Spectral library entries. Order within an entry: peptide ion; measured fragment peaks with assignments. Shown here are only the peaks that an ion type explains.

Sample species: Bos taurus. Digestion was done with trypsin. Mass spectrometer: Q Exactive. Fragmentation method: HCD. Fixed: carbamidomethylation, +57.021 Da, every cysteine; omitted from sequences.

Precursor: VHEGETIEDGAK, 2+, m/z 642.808
-----
147.1128 Th, 253 [y1+]
237.1347 Th, 999 [b2+]
275.1712 Th, 334 [y3+]
366.1771 Th, 402 [b3+]
390.1974 Th, 132 [y4+]
519.2387 Th, 172 [y5+]
593.2741 Th, 669 [y11++]
633.8060 Th, 159 [parent-H2O++]
919.4359 Th, 442 [y9+]
1030.4711 Th, 182 [y10-H2O+]
1048.4828 Th, 936 [y10+]
-----
Confidence: 0.99

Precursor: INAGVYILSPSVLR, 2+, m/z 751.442
-----
175.1188 Th, 186 [y1+]
228.1343 Th, 377 [b2+]
299.1714 Th, 130 [b3+]
524.3100 Th, 320 [y9++]
571.3549 Th, 202 [y5+]
658.3920 Th, 491 [y6+]
771.4756 Th, 673 [y7+]
1047.6230 Th, 999 [y9+]
1203.7021 Th, 195 [y11+]
1274.7347 Th, 149 [y12+]
-----
Confidence: 0.99

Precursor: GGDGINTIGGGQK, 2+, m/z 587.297
-----
143.1181 Th, 77 [GI-CO internal]
147.1129 Th, 94 [y1+]
171.1123 Th, 64 [GI internal]
230.0766 Th, 92 [b3+]
258.1415 Th, 47 [y2-NH3+]
287.0985 Th, 255 [b4+]
332.1957 Th, 76 [y3+]
372.1877 Th, 417 [y4-NH3+]
382.1692 Th, 48 [b5-H2O+]
389.2133 Th, 77 [y4+]
400.1821 Th, 106 [b5+]
446.2351 Th, 478 [y5+]
559.3235 Th, 228 [y6+]
598.2485 Th, 30 [b7-NH3+]
660.3692 Th, 291 [y7+]
756.3992 Th, 169 [y8-H2O+]
757.3862 Th, 179 [y8-NH3+]
774.4103 Th, 999 [y8+]
887.4910 Th, 85 [y9+]
944.5157 Th, 86 [y10+]
-----
Confidence: 0.99

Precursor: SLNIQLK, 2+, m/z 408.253
-----
147.1127 Th, 859 [y1+]
173.1284 Th, 999 [a2+]
201.1230 Th, 162 [b2+]
260.1964 Th, 102 [y2+]
370.2451 Th, 51 [y3-H2O+]
371.2286 Th, 70 [y3-NH3+]
388.2555 Th, 72 [y3+]
501.3410 Th, 91 [y4+]
598.3570 Th, 83 [y5-NH3+]
615.3813 Th, 461 [y5+]
-----
Confidence: 0.98